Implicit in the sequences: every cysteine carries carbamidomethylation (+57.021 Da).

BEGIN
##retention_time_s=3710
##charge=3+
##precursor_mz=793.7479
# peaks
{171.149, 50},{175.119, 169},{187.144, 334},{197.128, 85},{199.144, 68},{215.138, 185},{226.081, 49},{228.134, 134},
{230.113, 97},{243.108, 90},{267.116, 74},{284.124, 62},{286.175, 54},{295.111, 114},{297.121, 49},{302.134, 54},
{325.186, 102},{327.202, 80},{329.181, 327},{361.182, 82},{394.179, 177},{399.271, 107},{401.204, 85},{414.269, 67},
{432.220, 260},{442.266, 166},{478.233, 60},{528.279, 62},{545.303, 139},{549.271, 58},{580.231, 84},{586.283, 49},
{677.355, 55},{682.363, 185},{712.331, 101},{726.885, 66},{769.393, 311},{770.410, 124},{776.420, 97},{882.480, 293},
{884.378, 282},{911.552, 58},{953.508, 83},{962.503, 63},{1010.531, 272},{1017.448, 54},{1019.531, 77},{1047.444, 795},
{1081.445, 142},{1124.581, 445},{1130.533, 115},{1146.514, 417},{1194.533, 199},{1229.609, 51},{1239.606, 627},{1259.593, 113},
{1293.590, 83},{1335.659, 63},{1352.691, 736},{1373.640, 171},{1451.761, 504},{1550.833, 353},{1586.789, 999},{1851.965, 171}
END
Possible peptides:
1. LTQNADSVVVLDNGALSHIAADR (prob. 0.99)
Chemical formula: C100H167N31O36
Theoretical neutral mass: 2378.2190 Da
Mass error: +1.2 ppm
Share of listed intensity explained: 52%
Backbone bonds with an ion: 16 of 22
Precursor neutral mass: 2378.222 Da
Order taken from the database: L1-T2, Q3-A5, D6-V8, A21-D22
Peak assignments: 175.119 -> y1, 361.182 -> y3, 432.220 -> y4, 545.303 -> y5, 682.363 -> y6, 769.393 -> y7, 882.480 -> y8, 953.508 -> y9, 1010.531 -> y10, 1124.581 -> y11, 1239.606 -> y12, 1352.691 -> y13, 1451.761 -> y14, 1550.833 -> y15, 1851.965 -> y18, 215.138 -> b2, 528.279 -> b5, 1335.659 -> y13-NH3, 197.128 -> b2-H2O, 325.186 -> b3-H2O, 712.331 -> b7-H2O, 187.144 -> a2, 171.149 -> int(VV-CO), 199.144 -> int(VV), 230.113 -> int(TQ), 243.108 -> int(QN), 284.124 -> int(DSV-H2O), 286.175 -> int(SVV), 302.134 -> int(DSV), 401.204 -> int(DSVV)
Probably co-isolated: TINLVYGDYAAEMK (2+, m/z 794.39): 329.181 -> b3, 442.266 -> b4, 478.233 -> y4, 549.271 -> y5, 884.378 -> y8, 1047.444 -> y9, 1146.514 -> y10, 1259.593 -> y11, 1373.640 -> y12

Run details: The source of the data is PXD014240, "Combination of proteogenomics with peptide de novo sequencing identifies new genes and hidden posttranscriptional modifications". Taxon: Sordaria macrospora. Conditions of this sample: strain: R19027 (wild type); genotype: wild type; genome: PRJNA391581; material: mycelium; time: 7 days; medium: BMM liquid medium; method: trypsin digestion, pH 8. The digesting enzyme was trypsin.